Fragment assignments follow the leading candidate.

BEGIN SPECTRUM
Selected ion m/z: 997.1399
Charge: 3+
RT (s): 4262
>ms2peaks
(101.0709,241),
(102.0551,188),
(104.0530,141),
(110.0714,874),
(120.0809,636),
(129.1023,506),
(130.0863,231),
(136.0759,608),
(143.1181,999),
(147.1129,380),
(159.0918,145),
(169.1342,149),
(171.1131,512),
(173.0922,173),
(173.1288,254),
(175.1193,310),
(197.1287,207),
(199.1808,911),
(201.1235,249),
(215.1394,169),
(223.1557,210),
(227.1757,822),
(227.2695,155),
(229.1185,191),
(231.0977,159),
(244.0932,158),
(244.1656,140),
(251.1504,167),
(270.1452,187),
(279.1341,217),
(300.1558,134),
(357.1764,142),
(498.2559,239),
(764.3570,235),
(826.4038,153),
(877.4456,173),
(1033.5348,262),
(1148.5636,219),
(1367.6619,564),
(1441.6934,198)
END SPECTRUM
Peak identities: 101.0709 (imm(Q)) | 102.0551 (imm(E)) | 104.0530 (imm(M)) | 110.0714 (imm(H)) | 129.1023 (y1-H2O+) | 130.0863 (y1-NH3+) | 136.0759 (imm(Y)) | 147.1129 (y1+) | 159.0918 (imm(W)) | 173.0922 (b2+) | 244.1656 (y2+) | 498.2559 (b5-H2O+) | 826.4038 (y7+) | 1367.6619 (y12+)
Assignment: TALTELYGMENPSSQPMAELWMGAHPK - 0.60
Observed mass: 2988.398 Da

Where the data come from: Protease for the digest: trypsin. These are HCD spectra.